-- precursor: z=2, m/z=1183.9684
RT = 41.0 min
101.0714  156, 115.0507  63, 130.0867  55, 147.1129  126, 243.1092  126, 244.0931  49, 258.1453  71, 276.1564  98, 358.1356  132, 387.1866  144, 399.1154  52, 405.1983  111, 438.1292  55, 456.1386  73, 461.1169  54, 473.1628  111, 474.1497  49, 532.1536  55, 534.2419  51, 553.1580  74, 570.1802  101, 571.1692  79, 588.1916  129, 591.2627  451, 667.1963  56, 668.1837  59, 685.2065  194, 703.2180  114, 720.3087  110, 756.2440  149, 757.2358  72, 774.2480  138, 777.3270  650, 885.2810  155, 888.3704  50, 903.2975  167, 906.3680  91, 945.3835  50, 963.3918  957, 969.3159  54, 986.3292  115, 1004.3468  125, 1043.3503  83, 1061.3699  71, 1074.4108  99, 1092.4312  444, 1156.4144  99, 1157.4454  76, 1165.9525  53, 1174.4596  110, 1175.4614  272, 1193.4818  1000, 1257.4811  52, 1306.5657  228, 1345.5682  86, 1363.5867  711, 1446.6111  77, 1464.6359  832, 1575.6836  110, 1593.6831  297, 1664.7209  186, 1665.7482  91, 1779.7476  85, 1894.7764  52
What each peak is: 147.11 (y1 +K); 276.16 (y2 +E); 405.20 (y3 +E); 534.24 (y4 +E); 591.26 (y5 +G); 720.31 (y6 +E); 777.33 (y7 +G); 906.37 (y8 +E); 963.39 (y9 +G); 1092.43 (y10 +E); 1193.48 (y11 +T); 1306.57 (y12 +L); 1363.59 (y13 +G); 1464.64 (y14 +T); 1593.68 (y15 +E); 1664.72 (y16 +A); 1779.75 (y17 +D); 1894.78 (y18 +D); 115.05 (b2 +GG); 243.11 (b3 +Q); 358.14 (b4 +D); 473.16 (b5 +D); 588.19 (b6 +D); 703.22 (b7 +D); 774.25 (b8 +A); 903.30 (b9 +E); 1004.35 (b10 +T); 1061.37 (b11 +G); 1174.46 (b12 +L); 130.09 (y1-NH3); 258.15 (y2-H2O); 387.19 (y3-H2O); 945.38 (y9-H2O); 1345.57 (y13-H2O); 1446.61 (y14-H2O); 1575.68 (y15-H2O); 456.14 (b5-NH3); 570.18 (b6-H2O); 571.17 (b6-NH3); 685.21 (b7-H2O); 756.24 (b8-H2O); 757.24 (b8-NH3); 885.28 (b9-H2O); 986.33 (b10-H2O); 1043.35 (b11-H2O); 1257.48 (b13-H2O); 1175.46 (parent-NH3^2); 244.09 (internal QD); 461.12 (internal DDDD); 474.15 (internal QDDD); 101.07 (Imm-Q)
Best hit: GGQDDDDAETGLTEGEGEGEEEK [99%]
Theoretical neutral mass: 2365.9153 Da; Error: +2.9 ppm; Order taken from the database: none

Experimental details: The sample is from Mus musculus. Conditions of this sample: strain: C57BL/10J; extract: SDS lysate, MED FASP LysC and trypsin digest. Protease used: trypsin. Spectra were recorded on Q Exactive HF using HCD fragmentation.